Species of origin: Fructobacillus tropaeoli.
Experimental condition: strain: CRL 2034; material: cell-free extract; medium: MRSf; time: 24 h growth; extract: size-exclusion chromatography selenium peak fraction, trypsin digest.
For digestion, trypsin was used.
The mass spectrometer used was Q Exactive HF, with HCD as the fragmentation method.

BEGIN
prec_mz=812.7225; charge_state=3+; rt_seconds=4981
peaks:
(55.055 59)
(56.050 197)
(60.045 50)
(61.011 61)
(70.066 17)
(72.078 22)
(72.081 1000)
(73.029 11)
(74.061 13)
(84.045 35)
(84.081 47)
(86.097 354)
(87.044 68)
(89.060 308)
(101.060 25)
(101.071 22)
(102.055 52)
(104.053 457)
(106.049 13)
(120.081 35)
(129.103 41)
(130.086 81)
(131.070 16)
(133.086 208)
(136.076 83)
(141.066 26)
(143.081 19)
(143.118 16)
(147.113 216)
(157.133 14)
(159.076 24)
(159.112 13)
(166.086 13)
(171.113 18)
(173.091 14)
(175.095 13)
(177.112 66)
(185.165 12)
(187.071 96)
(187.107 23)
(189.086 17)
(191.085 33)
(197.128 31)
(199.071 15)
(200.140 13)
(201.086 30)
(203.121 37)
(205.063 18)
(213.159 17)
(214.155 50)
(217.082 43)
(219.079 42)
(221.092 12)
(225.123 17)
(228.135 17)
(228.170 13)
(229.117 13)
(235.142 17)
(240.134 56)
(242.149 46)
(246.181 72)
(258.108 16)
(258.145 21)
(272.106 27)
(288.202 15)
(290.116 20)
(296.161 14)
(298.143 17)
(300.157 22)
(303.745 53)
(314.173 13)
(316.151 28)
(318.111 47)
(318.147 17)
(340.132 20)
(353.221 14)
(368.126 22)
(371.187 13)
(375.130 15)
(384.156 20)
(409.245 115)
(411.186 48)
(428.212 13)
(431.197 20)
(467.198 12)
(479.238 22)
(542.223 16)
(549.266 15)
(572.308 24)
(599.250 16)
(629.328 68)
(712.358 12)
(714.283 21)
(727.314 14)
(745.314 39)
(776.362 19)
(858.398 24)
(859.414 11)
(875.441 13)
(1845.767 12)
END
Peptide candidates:
1. QLGEMGELVASMVSEVM[Oxidation]GYYVK (confidence 0.98)
Chemical formula: C106H170N24O35S3; Explained intensity: 71%; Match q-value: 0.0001; Organism: Fructobacillus tropaeoli; Neutral mass: 2435.146 Da; Order not shown by the fragments: Q1-L2, G3-E4, M5-E7, V9-E15
Marked peaks: 72.081: immonium V | 104.053: immonium M | 86.097: immonium L/I | 147.113: y1+ | 409.245: y3+ | 187.071: internal GE | 136.076: immonium Y | 130.086: y1-NH3+ | 246.181: y2+ | 629.328: y5+ | 240.134: internal VAS-H2O | 102.055: immonium E | 60.045: immonium S | 214.155: a2+ | 411.186: b4-NH3+ | 84.081: immonium K-NH3 | 318.111: internal GEM | 242.149: b2+ | 217.082: internal SE | 219.079: internal SM | 129.103: y1-H2O+ | 745.314: b7+ | 84.045: immonium E-H2O | 191.085: internal SM-CO | 316.151: internal VSE | 272.106: internal ASM-H2O | 141.066: internal AS-H2O | 159.076: internal AS | 858.398: b8+ | 572.308: y4+ | 187.107: internal VS | 368.126: internal M[Oxidation]GY | 101.071: a1+ | 300.157: internal LGE | 258.145: internal VAS | 384.156: internal GYY | 290.116: internal ASM | 431.197: internal LGEM | 776.362: y6+ | 205.063: internal M[Oxidation]G | 171.113: internal LG | 189.086: internal SE-CO | 225.123: b2-NH3+ | 318.147: internal SMV | 213.159: internal LV | 599.250: b6-NH3+ | 143.118: internal LG-CO | 542.223: b5-NH3+ | 375.130: internal GEMG | 199.071: internal SE-H2O | 727.314: b7-H2O+ | 875.441: y7+ | 159.112: internal VS-CO | 74.061: y1++ | 229.117: internal EV | 228.170: y2-H2O+ | 428.212: b4+ | 467.198: internal VM[Oxidation]GY | 185.165: internal LV-CO | 221.092: internal GY